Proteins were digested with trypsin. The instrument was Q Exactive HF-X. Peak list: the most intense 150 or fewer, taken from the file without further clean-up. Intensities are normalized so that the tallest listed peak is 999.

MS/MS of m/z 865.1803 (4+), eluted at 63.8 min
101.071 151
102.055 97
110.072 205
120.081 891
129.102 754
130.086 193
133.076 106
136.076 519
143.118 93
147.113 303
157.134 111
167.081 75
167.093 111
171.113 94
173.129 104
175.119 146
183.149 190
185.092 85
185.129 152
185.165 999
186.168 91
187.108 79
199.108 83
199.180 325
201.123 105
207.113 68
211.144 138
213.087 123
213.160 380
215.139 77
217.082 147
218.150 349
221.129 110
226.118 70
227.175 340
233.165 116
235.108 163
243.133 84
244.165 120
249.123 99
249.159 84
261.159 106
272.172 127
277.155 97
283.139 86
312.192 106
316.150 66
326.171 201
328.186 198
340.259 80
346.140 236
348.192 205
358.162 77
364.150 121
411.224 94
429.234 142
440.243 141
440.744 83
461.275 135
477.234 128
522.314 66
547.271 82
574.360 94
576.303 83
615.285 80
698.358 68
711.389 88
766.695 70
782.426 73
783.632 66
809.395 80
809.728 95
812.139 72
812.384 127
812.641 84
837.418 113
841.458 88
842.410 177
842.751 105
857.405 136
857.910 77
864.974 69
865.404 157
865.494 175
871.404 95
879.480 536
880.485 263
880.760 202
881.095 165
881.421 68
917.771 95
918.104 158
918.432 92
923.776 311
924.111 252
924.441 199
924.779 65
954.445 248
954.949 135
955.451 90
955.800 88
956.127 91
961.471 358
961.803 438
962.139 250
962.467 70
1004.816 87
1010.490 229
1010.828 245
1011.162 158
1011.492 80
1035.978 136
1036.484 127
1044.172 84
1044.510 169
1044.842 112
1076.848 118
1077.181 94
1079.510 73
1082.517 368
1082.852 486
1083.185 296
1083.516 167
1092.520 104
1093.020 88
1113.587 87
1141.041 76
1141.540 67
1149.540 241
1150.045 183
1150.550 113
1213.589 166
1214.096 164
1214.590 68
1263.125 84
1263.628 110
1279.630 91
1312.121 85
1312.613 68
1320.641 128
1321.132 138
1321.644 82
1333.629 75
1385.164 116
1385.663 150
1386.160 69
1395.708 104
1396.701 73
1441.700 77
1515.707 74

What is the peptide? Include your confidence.
LVDTFLEDVKNLYH(cam)SEAFSINFRDAEEAK, very likely, 85%

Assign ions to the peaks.
- 147.113: y1
- 218.150: y2
- 547.271: y5
- 1079.510: y9
- 1279.630: y11
- 857.405: y15 2+
- 954.445: y16 2+
- 1035.978: y17 2+
- 1092.520: y18 2+
- 1149.540: y19 2+
- 766.695: y19 3+
- 1213.589: y20 2+
- 809.395: y20 3+
- 1263.125: y21 2+
- 842.410: y21 3+
- 1385.164: y23 2+
- 923.776: y23 3+
- 1441.700: y24 2+
- 961.471: y24 3+
- 1010.490: y25 3+
- 1044.172: y26 3+
- 1082.517: y27 3+
- 812.139: y27 4+
- 213.160: b2
- 328.186: b3
- 429.234: b4
- 576.303: b5
- 1320.641: b22 2+
- 880.760: b22 3+
- 129.102: y1-H2O
- 130.086: y1-NH3
- 201.123: y2-NH3
- 411.224: b4-H2O
- 185.165: a2
- 207.113: int FS-CO
- 215.139: int LE-CO
- 217.082: int DT
- 221.129: int TF-CO
- 233.165: int FL-CO
- 235.108: int FS
- 243.133: int LE
- 249.123: int TF
- 249.159: int LY-CO
- 261.159: int FL
- 277.155: int LY
- 316.150: int VDT
- 346.140: int DTF-H2O
- 348.192: int FSI
- 358.162: int LED
- 364.150: int DTF
- 477.234: int DTFL
- 102.055: imm. E
- 110.072: imm. H
- 120.081: imm. F
- 136.076: imm. Y
- 186.168: a2 M+1
- 809.728: y20 3+ M+1
- 812.384: y27 4+ M+1
- 812.641: y27 4+ M+2
- 842.751: y21 3+ M+1
- 857.910: y15 2+ M+1
- 881.095: b22 3+ M+1
- 924.111: y23 3+ M+1
- 924.441: y23 3+ M+2
- 924.779: y23 3+ M+3
- 954.949: y16 2+ M+1
- 955.451: y16 2+ M+2
- 961.803: y24 3+ M+1
- 962.139: y24 3+ M+2
- 962.467: y24 3+ M+3
- 1010.828: y25 3+ M+1
- 1011.162: y25 3+ M+2
- 1011.492: y25 3+ M+3
- 1036.484: y17 2+ M+1
- 1044.510: y26 3+ M+1
- 1044.842: y26 3+ M+2
- 1082.852: y27 3+ M+1
- 1083.185: y27 3+ M+2
- 1083.516: y27 3+ M+3
- 1093.020: y18 2+ M+1
- 1150.045: y19 2+ M+1
- 1150.550: y19 2+ M+2
- 1214.096: y20 2+ M+1
- 1214.590: y20 2+ M+2
- 1263.628: y21 2+ M+1
- 1321.132: b22 2+ M+1
- 1321.644: b22 2+ M+2
- 1385.663: y23 2+ M+1
- 1386.160: y23 2+ M+2